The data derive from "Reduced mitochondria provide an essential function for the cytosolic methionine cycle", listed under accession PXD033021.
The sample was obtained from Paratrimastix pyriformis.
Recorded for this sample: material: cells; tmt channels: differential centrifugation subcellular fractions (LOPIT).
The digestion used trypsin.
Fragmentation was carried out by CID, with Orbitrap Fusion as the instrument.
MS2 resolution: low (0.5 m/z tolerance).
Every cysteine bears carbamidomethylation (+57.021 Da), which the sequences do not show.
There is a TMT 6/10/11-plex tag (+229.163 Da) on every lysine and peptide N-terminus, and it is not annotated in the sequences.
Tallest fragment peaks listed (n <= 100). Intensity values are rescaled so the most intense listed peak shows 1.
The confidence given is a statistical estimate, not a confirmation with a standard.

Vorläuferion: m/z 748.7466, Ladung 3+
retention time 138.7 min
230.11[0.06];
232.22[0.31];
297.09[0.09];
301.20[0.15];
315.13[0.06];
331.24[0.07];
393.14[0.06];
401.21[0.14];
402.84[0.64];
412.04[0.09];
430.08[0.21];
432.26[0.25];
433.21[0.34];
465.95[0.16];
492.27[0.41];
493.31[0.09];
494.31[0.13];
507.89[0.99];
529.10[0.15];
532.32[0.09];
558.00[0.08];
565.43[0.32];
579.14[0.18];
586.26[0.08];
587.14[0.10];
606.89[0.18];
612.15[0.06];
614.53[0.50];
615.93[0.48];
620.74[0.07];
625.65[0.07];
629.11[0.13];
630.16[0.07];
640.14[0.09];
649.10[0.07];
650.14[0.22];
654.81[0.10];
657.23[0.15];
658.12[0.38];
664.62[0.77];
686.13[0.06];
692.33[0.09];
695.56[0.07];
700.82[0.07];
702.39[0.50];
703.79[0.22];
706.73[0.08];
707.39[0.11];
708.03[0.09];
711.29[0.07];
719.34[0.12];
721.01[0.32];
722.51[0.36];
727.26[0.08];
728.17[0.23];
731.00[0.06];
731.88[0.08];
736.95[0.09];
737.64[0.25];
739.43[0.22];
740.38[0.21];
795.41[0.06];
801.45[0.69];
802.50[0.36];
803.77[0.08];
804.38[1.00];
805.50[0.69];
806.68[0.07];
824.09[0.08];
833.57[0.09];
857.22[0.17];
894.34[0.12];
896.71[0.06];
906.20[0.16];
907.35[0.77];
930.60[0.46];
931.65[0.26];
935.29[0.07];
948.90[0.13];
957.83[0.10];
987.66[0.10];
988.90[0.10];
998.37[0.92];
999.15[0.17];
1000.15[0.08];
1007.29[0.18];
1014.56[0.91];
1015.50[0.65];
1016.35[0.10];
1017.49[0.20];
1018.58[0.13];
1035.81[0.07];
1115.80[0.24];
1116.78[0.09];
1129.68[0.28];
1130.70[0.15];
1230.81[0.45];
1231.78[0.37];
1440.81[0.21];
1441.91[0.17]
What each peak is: 232.22 y(2) | 331.24 y(3) | 393.14 b(1) | 402.84 y(7)(2+) | 432.26 y(4) | 465.95 b(6)(2+) | 492.27 b(2) | 493.31 b(2) isotope | 507.89 y(9)(2+) | 565.43 y(10)(2+) | 606.89 b(9)-H2O(2+) | 615.93 b(9)(2+) | 658.12 y(12)(2+) | 664.62 b(10)(2+) | 702.39 b(4) | 707.39 y(6) | 721.01 b(11)(2+) | 722.51 y(13)(2+) | 801.45 b(5) | 802.50 b(5) isotope | 804.38 y(7) | 833.57 b(13)(2+) | 907.35 b(14)(2+) | 930.60 b(6) | 931.65 b(6) isotope | 957.83 b(15)(2+) | 987.66 b(7) | 1007.29 b(16)(2+) | 1014.56 y(9) | 1015.50 y(9) isotope | 1035.81 b(17)(2+) | 1129.68 y(10) | 1130.70 y(10) isotope | 1440.81 b(11) | 1441.91 b(11) isotope
Hits:
#1 YVPLVEGQDPLPQFTVGR - very strong
Modifications: only the fixed ones
Formula: C101[13C]4H163N24[15N]O29
Calculated monoisotopic mass: 2243.2153 Da
Precursor mass error: +1.2 ppm
Matched intensity: 56%
Backbone bonds with an ion: 16 of 17
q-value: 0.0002
Measured neutral mass: 2243.218 Da
Residues the ladder does not order: P3-L4